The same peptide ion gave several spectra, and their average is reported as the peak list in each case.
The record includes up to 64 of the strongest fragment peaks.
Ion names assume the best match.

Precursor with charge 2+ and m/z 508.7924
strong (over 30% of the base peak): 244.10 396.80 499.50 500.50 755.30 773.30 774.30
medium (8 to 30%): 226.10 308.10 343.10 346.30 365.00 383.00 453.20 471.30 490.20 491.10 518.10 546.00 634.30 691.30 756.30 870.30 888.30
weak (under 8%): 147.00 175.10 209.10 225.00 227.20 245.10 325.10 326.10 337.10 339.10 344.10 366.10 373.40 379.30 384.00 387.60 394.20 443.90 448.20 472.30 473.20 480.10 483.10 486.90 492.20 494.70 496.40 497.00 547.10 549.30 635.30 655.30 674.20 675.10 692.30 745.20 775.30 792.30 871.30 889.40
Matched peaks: 147.00 = y1, 244.10 = y2, 343.10 = y3, 471.30 = y4, 634.30 = y5, 691.30 = y6, 346.30 = y6++, 792.30 = y7, 396.80 = y7++, 225.00 = b2, 383.00 = b4, 546.00 = b5, 674.20 = b6, 773.30 = b7, 870.30 = b8, 226.10 = y2-H2O, 325.10 = y3-H2O, 308.10 = b3-H2O, 365.00 = b4-H2O, 755.30 = b7-H2O, 518.10 = a5, 453.20 = y8++ or y4-H2O, 499.50 = precursor-H2O++, 384.00 = b4 M+1, 472.30 = y4 M+1, 547.10 = b5 M+1, 635.30 = y5 M+1, 675.10 = b6 M+1, 692.30 = y6 M+1, 774.30 = b7 M+1, 871.30 = b8 M+1
What it could be: {"Q[Gln->pyro-Glu]LTGYKVPK": 0.99}
Molecular formula: C48H77N11O13; Calculated monoisotopic mass: 1015.5702 Da; Share of listed intensity explained: 73%; Bonds covered: 7 of 8; From protein: Long-chain-fatty-acid--CoA ligase (fadD, P69451); Location: 520-528; Order taken from the database: Q1-L2

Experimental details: Species: Escherichia coli. Frag. method: CID. Fragment m/z values are accurate only to about 0.5.